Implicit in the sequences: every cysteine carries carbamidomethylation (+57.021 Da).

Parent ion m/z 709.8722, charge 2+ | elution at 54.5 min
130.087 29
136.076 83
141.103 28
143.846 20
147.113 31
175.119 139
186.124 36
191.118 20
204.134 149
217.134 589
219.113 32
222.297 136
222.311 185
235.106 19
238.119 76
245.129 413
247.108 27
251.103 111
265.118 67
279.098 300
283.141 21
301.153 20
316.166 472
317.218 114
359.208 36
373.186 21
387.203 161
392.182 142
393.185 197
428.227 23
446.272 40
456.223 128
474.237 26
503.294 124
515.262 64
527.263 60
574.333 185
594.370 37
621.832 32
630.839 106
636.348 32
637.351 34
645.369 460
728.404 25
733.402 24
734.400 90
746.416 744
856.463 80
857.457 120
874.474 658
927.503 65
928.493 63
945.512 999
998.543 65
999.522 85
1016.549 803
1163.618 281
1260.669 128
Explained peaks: 945.51 is y10; 1016.55 is y11; 746.42 is y8; 874.47 is y9; 217.13 is int(PF-CO); 316.17 is int(PFA); 645.37 is y7; 245.13 is int(PF); 1163.62 is y12; 574.33 is y6; 387.20 is int(PFAA); 175.12 is y1; 1260.67 is y13; 456.22 is b5-H2O; 503.29 is y5; 857.46 is y9-NH3; 630.84 is y13 2+; 999.52 is y11-NH3; 856.46 is y9-H2O; 238.12 is b3-H2O; 927.50 is y10-H2O; 998.54 is y11-H2O; 515.26 is int(PFAAQ); 928.49 is y10-NH3; 527.26 is b6-H2O; 446.27 is y4; 219.11 is int(FA); 621.83 is y13-H2O 2+; 474.24 is b5; 728.40 is y8-H2O; 283.14 is int(AQT-H2O); 191.12 is int(FA-CO); 301.15 is int(AQT)
Proposed peptide: GTPFAAQTAAGSAIR
Confidence: secure
Other candidates: none
Molecular formula: C61H99N19O20 | Share of listed intensity explained: 79% | Backbone bonds with an ion: 11 of 14 | Source protein: Small ribosomal subunit protein uS11c (rps11, A0A1D8DAT4) | Taxon: Cajanus cajan | Precursor neutral mass: 1417.730 Da

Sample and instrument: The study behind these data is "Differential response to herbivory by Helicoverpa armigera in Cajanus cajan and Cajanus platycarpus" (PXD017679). The specimen is from Cajanus cajan. Conditions of this sample: material: leaf. Proteins were subjected to digestion with trypsin. Measured on Q Exactive HF.